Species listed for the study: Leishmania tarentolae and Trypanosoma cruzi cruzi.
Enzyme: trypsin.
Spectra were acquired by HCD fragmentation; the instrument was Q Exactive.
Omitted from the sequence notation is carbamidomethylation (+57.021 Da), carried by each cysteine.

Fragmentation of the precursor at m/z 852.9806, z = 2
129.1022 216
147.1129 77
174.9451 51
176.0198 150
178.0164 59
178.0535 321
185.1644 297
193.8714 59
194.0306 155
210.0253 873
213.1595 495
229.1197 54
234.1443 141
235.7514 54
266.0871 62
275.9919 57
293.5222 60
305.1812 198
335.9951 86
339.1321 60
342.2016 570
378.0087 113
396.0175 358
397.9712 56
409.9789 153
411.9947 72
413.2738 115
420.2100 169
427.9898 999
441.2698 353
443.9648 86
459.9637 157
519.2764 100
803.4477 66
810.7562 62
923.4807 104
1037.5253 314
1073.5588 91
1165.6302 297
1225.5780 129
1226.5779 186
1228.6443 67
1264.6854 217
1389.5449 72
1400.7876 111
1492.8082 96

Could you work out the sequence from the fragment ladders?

Precursor neutral mass is 1703.947 Da (m/z 852.9806, charge state 2+).

y ladder, starting at 19.018 for water plus a proton, read from the C-terminus:
y1 147.1129: +128.0951 = K
y2 234.1443: +87.0314 = S
y3 305.1812: +71.0369 = A
y4 420.2100: +115.0288 = D
y5 519.2764: +99.0664 = V
y? 923.4807: +404.2043 = a gap, not read here
y? 1037.5253: +114.0446 = N
y? 1165.6302: +128.1049 = K
y? 1264.6854: +99.0552 = V
y? 1492.8082: +228.1228 = a gap, perhaps D + L/I, or E + V
Delta (MH+ - last y): 212.15 = a gap, perhaps L/I + V

b series read N-terminus first; origin at a proton (1.007):
b2 213.1595: +212.1522 = a gap, perhaps L/I + V
b3 342.2016: +129.0421 = E
b4 441.2698: +99.0682 = V
b? 1400.7876: +959.5178 = a gap, not read here
How far from the last b ion to MH+ minus water? 286.16 = a gap, not read here

Together the steps give <gap 212.1522>EVVKN<gap 404.2043>VDASK, with each open stretch written as its mass.

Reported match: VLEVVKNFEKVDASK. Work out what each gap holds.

VL accounts for the 212.1522 gap (calc. 212.152).
FEK accounts for the 404.2043 gap (calc. 404.206).
Whole peptide: calculated 1703.946 Da, measured 1703.947.

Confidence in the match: 99%
Annotation: 342.2016 -> b3, 213.1595 -> b2, 441.2698 -> b4, 1037.5253 -> y9, 1165.6302 -> y10, 185.1644 -> a2, 1264.6854 -> y11, 129.1022 -> y1-H2O, 305.1812 -> y3, 420.2100 -> y4, 234.1443 -> y2, 413.2738 -> a4, 1400.7876 -> b12, 923.4807 -> y8, 519.2764 -> y5, 1492.8082 -> y13, 147.1129 -> y1, 803.4477 -> y14^2, 229.1197 -> internal EV